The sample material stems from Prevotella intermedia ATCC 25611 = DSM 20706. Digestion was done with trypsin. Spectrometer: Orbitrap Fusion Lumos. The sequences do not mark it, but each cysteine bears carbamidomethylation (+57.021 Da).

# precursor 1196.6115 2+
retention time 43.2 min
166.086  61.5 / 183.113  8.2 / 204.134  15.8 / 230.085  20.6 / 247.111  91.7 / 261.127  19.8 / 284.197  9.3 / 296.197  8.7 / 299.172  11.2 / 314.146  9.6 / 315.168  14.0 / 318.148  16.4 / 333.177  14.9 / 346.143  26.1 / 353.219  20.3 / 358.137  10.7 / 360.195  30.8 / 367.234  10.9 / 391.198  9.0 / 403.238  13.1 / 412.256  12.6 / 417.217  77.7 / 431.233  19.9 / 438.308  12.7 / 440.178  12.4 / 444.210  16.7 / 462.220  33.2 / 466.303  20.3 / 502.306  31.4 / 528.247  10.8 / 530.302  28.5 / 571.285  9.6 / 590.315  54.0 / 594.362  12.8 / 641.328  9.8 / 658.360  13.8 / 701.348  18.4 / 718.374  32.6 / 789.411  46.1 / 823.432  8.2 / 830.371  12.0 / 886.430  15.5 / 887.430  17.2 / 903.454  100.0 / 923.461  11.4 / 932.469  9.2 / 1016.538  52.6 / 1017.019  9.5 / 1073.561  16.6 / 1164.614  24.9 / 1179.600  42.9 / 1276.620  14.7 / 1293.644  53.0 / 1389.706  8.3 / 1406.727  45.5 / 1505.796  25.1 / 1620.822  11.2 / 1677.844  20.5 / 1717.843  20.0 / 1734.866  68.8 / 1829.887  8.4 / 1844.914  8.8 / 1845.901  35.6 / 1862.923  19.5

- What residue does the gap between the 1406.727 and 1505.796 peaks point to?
  Between the peaks lies a gap of 99.069, matching valine (V), for which the residue mass is 99.068.

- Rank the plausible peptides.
  VM[+15.9949]LGIQGGDVLNYINAQKEEGK (confidence 99%)

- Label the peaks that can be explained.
  183.113 (b2-CH4SO+), 204.134 (y2+), 247.111 (b2+), 261.127 (int. M[+15.9949]L), 284.197 (int. LGI), 296.197 (b3-CH4SO+), 299.172 (int. GIQ), 314.146 (int. NAQ), 315.168 (y3-H2O+), 318.148 (int. M[+15.9949]LG), 333.177 (y3+), 353.219 (b4-CH4SO+), 358.137 (int. QGGD), 360.195 (b3+), 391.198 (int. LNY), 412.256 (int. LGIQ), 417.217 (b4+), 431.233 (int. M[+15.9949]LGI), 444.210 (y4-H2O+), 462.220 (y4+), 466.303 (b5-CH4SO+), 502.306 (a5+), 530.302 (b5+), 590.315 (y5+), 594.362 (b6-CH4SO+), 641.328 (b6-NH3+), 658.360 (b6+), 701.348 (y6-NH3+), 718.374 (y6+), 789.411 (y7+), 823.432 (b9-CH4SO+), 886.430 (y8-NH3+), 887.430 (b9+), 903.454 (y8+), 923.461 (y17-NH3++), 1016.538 (y9+), 1017.019 (y19++), 1073.561 (y20++), 1164.614 (prec-CH4SO++), 1179.600 (y10+), 1276.620 (y11-NH3+), 1293.644 (y11+), 1389.706 (y12-NH3+), 1406.727 (y12+), 1505.796 (y13+), 1620.822 (y14+), 1677.844 (y15+), 1717.843 (y16-NH3+), 1734.866 (y16+), 1844.914 (y17-H2O+), 1845.901 (y17-NH3+), 1862.923 (y17+)

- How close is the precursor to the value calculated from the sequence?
  Against the calculated m/z of 1196.6125, the error is -0.8 ppm.

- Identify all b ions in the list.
  b2, b3, b4, b5, b6 and b9.

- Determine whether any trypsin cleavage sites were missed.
  1 left uncut: after K18.

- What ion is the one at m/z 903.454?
  The signal at m/z 903.454 corresponds to y8+, namely the last 8 residues (NAQKEEGK), charge 1+.